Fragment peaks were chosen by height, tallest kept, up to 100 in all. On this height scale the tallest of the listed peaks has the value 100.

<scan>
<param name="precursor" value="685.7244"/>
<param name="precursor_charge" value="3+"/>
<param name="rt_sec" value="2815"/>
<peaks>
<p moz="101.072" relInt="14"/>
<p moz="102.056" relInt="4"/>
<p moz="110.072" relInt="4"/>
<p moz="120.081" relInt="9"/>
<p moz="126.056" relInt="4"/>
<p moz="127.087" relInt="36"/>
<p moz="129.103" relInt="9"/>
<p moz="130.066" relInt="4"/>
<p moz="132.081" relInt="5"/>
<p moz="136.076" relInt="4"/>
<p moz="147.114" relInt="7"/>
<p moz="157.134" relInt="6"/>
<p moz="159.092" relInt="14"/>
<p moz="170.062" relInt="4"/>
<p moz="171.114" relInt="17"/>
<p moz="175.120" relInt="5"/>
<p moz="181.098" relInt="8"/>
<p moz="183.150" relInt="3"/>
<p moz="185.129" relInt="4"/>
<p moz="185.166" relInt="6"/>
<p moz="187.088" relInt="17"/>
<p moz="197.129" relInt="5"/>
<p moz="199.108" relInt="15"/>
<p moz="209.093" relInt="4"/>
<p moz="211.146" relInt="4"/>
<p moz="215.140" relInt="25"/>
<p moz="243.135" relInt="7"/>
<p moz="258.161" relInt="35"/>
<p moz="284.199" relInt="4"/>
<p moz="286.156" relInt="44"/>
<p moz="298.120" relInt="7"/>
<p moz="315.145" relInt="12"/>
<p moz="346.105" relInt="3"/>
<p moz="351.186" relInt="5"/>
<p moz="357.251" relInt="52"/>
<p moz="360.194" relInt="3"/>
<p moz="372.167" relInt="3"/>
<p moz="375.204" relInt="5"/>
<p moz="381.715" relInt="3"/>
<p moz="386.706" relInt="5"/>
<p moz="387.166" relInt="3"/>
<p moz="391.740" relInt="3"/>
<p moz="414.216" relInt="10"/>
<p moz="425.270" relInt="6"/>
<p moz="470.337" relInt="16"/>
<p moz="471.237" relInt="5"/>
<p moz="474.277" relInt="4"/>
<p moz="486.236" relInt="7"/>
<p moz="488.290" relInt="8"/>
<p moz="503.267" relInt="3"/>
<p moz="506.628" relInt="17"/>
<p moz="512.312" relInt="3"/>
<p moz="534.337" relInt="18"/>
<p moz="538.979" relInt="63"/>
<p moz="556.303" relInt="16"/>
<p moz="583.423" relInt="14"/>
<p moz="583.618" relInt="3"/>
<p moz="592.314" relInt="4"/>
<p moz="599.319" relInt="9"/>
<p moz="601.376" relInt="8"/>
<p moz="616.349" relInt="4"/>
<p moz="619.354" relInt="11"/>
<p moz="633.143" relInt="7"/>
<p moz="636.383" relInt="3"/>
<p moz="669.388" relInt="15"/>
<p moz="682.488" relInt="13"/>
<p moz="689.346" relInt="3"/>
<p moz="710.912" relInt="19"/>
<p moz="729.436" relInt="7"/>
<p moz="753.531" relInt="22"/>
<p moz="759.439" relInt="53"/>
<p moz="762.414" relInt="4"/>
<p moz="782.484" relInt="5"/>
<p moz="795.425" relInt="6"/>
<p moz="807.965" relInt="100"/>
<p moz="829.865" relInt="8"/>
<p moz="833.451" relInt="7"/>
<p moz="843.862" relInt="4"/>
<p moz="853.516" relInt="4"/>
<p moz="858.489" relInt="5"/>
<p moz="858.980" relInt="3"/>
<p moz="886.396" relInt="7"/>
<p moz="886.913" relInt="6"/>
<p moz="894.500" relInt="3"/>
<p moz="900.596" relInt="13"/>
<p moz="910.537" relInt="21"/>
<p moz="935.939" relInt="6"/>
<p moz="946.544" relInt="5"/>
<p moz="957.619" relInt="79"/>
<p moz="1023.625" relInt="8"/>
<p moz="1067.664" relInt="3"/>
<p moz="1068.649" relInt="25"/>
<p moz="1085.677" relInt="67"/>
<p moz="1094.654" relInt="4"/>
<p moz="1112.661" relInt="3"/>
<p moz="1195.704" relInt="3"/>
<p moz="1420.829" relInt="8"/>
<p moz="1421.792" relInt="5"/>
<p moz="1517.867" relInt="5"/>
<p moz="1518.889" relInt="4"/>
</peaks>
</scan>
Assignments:
| m/z | ion |
|---|---|
| 807.965 | y15++ |
| 759.439 | y14++ |
| 215.140 | a2 |
| 910.537 | y8 |
| 710.912 | y13++ |
| 556.303 | y4 |
| 669.388 | y5 |
| 101.072 | Imm-Q |
| 1420.829 | y13 |
| 1023.625 | y9 |
| 243.135 | b2 |
| 425.270 | y3 |
| 1517.867 | y14 |
| 782.484 | y6 |
| 858.489 | y16++ |
| 175.120 | y1 |
| 110.072 | Imm-H |
| 592.314 | int. PPPQTA |
| 1094.654 | y10 |
| 853.516 | y7 |
| 102.056 | a1 |
| 1195.704 | y11 |
| 512.312 | y9++ |
| 391.740 | y6++ |
Call: ELPTPPPQTALGALLMHLR
Confidence: 99%
Not ruled out: none close
Mods: none
Theoretical neutral mass: 2054.1347 Da
Precursor error: +8.1 ppm
Explained intensity: 28%
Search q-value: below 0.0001
Protein: Methylenetetrahydrofolate--tRNA-(uracil-5-)-methyltransferase TrmFO (trmFO, Q729K0)
Protein positions: 380-398
Species: Nitratidesulfovibrio vulgaris
Measured neutral mass: 2054.151 Da
Residues whose order the peaks leave open: E1-L2, P7-Q8, H17-L18
Apparently also in the isolation window: VWQGFAVLLPLK [z=2] - y1 147.114, b2 286.156, y3 357.251, b3 414.216, y4 470.337, b4 471.237, y5 583.423, y6 682.488, b6 689.346, y7 753.531, y8 900.596, y9 957.619, y10 1085.677

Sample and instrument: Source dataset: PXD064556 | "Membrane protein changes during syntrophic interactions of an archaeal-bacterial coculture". The study's record names Nitratidesulfovibrio vulgaris str. Hildenborough and Methanococcus maripaludis S2. Recorded for this sample: material: whole cells; medium: CCMA medium, anaerobic, 37 °C; time: stationary phase. The protease here was trypsin. For these measurements the instrument was Orbitrap Exploris 480 and fragmentation was done by HCD.